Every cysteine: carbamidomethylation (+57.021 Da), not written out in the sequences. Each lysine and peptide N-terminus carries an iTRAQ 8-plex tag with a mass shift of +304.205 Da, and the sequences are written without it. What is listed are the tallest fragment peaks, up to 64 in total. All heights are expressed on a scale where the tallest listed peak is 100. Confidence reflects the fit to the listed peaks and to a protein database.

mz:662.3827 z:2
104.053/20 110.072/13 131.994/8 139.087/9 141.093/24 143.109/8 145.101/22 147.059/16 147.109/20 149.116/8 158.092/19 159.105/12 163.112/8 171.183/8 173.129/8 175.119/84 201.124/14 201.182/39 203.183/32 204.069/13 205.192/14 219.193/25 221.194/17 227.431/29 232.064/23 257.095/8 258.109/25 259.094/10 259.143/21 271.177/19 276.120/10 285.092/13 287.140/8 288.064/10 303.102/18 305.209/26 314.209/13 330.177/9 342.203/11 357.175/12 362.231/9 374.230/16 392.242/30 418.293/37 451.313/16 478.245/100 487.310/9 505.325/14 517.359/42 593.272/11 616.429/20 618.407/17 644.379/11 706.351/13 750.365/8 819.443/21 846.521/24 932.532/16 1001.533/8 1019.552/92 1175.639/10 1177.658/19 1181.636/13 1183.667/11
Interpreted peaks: 175.119 = y(1); 478.245 = y(4); 593.272 = y(5); 706.351 = y(6); 819.443 = y(7); 932.532 = y(8); 392.242 = b(1); 505.325 = b(2); 618.407 = b(3); 846.521 = b(5); 158.092 = y(1)-NH3; 259.143 = y(2)-NH3; 330.177 = y(3)-NH3; 487.310 = b(2)-H2O; 342.203 = int LLD; 104.053 = Imm-M
Proposed peptides:
1) SILLDMATR	0.99
Mods: only the fixed ones
Theoretical neutral mass: 1322.7535 Da
Precursor mass error: -2.0 ppm
Share of listed intensity explained: 33%
Neutral mass: 1322.751 Da
Residues the ladder does not order: M6-T8

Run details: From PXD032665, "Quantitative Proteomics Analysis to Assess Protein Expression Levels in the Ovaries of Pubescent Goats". The sample material stems from Capra hircus. Conditions of this sample: strain: Anhui white goat; material: ovary; itraq mix: prepubertal and pubertal ovaries. The protease here was trypsin. The instrument was Q Exactive HF.